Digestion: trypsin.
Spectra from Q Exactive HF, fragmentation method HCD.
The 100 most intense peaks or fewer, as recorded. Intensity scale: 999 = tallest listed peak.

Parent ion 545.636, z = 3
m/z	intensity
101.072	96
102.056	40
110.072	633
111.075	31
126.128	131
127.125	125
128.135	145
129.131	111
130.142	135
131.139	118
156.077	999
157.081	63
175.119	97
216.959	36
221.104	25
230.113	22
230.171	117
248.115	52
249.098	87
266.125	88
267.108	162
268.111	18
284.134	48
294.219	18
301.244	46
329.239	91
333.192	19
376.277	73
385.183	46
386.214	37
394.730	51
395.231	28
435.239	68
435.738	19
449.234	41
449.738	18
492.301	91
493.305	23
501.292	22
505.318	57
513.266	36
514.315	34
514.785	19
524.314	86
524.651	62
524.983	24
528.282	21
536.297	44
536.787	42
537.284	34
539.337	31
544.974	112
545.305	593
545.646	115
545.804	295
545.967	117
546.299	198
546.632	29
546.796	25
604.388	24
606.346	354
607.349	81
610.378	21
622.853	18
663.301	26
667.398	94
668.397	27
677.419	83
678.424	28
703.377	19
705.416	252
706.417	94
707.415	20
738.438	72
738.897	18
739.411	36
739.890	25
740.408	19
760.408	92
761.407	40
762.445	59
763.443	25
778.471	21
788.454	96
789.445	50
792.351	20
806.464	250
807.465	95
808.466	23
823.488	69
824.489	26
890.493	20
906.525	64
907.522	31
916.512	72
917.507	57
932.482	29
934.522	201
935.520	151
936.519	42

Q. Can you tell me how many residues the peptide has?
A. It contains 12 residues.

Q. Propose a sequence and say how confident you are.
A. [TMT6plex]-DLTGSGHAGAYK[TMT6plex]
Match confidence: 99%
Could also be: nothing close

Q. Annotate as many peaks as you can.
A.
- 376.277: y1
- 539.337: y2
- 610.378: y3
- 667.398: y4
- 738.438: y5
- 703.377: b5
- 760.408: b6
- 449.234: b7++
- 513.266: b9++
- 110.072: H immonium
- 230.171: tag ion
- 126.128: reporter ion
- 127.125: reporter ion
- 128.135: reporter ion
- 129.131: reporter ion
- 130.142: reporter ion
- 131.139: reporter ion
- 111.075: H immonium iso1
- 449.738: b7++ iso1
- 668.397: y4 iso1
- 761.407: b6 iso1

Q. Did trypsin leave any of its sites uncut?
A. No.

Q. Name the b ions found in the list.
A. b5, b6, b7 and b9.

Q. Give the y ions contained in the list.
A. y1, y2, y3, y4 and y5.

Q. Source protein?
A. D-glutamate cyclase, mitochondrial (Dglucy, D4A9W3), residues 153 to 164 (not unique: other genes encoding it, 1).